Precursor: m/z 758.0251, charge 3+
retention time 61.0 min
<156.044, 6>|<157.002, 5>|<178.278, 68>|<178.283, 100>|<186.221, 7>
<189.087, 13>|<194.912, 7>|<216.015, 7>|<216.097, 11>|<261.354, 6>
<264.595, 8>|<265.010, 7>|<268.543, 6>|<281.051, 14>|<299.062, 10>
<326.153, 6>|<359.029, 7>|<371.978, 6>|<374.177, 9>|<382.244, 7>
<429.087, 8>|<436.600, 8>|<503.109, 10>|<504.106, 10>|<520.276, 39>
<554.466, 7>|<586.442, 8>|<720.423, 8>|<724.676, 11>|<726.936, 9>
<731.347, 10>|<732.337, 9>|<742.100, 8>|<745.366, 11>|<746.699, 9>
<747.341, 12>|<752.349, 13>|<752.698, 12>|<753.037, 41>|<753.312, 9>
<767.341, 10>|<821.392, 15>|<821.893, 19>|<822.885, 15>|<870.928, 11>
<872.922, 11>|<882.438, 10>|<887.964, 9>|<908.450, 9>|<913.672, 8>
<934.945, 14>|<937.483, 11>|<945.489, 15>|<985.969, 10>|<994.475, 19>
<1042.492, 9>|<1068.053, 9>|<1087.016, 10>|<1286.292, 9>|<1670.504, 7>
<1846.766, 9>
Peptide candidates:
- TSNTEVFSKDDMFHIPFEK: uncertain, 60%
Peak identities: b2 189.087; y4 520.276; parent-17^3+ 752.349; y15^2+ 934.945; b9 994.475; y17^2+ 1042.492

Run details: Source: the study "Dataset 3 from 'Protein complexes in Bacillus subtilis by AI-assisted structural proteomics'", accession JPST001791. Sample origin: Bacillus subtilis subsp. subtilis str. 168. In-cell crosslinking mass spectrometry with the cleavable crosslinker DSSO was used to map protein-protein interactions in Bacillus subtilis. For this dataset the soluble proteome of crosslinked cells was separated by protein size exclusion chromatography into pools, each digested, with crosslinked peptides enriched and fractionated by cation exchange and peptide size exclusion chromatography before LC-MS; results were used to validate AlphaFold-Multimer models. Recorded for this sample: strain: 168; material: cells, soluble proteome; treatment: in-cell crosslinking with DSSO; extract: crosslinked peptides enriched by cation exchange and size exclusion chromatography. Digestion protease: trypsin. The mass spectrometer used for acquisition was Orbitrap Fusion Lumos.